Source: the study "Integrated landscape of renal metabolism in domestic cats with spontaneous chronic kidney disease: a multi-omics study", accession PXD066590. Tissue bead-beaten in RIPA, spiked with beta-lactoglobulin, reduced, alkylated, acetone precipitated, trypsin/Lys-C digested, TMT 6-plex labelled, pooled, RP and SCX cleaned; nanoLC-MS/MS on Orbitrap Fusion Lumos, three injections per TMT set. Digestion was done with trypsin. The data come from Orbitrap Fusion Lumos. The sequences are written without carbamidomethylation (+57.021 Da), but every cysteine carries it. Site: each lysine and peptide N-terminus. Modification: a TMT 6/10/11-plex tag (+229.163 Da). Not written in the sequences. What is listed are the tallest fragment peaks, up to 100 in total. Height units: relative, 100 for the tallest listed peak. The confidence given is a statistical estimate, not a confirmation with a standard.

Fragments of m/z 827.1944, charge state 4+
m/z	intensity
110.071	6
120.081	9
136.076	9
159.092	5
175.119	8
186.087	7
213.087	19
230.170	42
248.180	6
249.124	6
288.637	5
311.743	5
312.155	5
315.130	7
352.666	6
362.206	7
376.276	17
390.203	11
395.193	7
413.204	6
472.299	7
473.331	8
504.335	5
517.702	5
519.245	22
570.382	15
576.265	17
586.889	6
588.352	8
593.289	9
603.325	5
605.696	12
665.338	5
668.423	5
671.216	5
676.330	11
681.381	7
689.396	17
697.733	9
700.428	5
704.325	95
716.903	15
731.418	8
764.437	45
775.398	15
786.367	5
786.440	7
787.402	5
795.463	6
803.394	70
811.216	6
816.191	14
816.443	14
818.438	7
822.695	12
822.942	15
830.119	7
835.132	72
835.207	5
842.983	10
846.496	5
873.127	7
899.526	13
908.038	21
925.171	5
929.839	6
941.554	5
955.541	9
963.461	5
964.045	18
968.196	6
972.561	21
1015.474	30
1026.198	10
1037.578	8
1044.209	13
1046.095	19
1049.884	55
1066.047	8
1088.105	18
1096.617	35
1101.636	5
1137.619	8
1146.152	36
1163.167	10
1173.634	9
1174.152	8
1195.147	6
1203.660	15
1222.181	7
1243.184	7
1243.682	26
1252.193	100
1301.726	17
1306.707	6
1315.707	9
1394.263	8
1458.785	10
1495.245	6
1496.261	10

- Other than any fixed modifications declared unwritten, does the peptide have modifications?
  The answer is no.

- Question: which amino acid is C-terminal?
  Arginine [R].

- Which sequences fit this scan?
  * CEGQVPDVTFELLRAGEKEALTQTR - 99%

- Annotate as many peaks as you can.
  m/z 120.081: F immonium
m/z 175.119: y1
m/z 186.087: internal GQ
m/z 213.087: internal PD
m/z 230.170: cleaved tag
m/z 249.124: internal TF
m/z 312.155: internal VPD
m/z 315.130: internal EGQ
m/z 362.206: a1
m/z 390.203: b1
m/z 413.204: internal PDVT
m/z 519.245: b2
m/z 576.265: b3
m/z 588.352: y8²⁺
m/z 605.696: y14³⁺
m/z 676.330: a4
m/z 681.381: y10²⁺
m/z 689.396: y6
m/z 697.733: y16³⁺
m/z 704.325: b4
m/z 716.903: y11²⁺
m/z 731.418: y17³⁺
m/z 764.437: y18³⁺
m/z 775.398: a5
m/z 786.367: b5-NH3
m/z 786.440: y12-NH3²⁺
m/z 803.394: b5
m/z 818.438: y7
m/z 822.695: precursor-H2O⁴⁺
m/z 822.942: precursor-NH3⁴⁺
m/z 830.119: b18³⁺
m/z 835.132: y20³⁺
m/z 842.983: y13-NH3²⁺
m/z 873.127: b19³⁺
m/z 899.526: y14-NH3²⁺
m/z 908.038: y14²⁺
m/z 929.839: y23³⁺
m/z 964.045: y15-NH3²⁺
m/z 968.196: b22³⁺
m/z 972.561: y15²⁺
m/z 1015.474: b7
m/z 1037.578: y16-NH3²⁺
m/z 1046.095: y16²⁺
m/z 1066.047: b17²⁺
m/z 1088.105: y17-NH3²⁺
m/z 1096.617: y17²⁺
m/z 1146.152: y18²⁺
m/z 1195.147: y19-NH3²⁺
m/z 1203.660: y19²⁺
m/z 1243.184: y20-H2O²⁺
m/z 1243.682: y20-NH3²⁺
m/z 1252.193: y20²⁺
m/z 1301.726: y21²⁺
m/z 1394.263: y23²⁺
m/z 1458.785: y24²⁺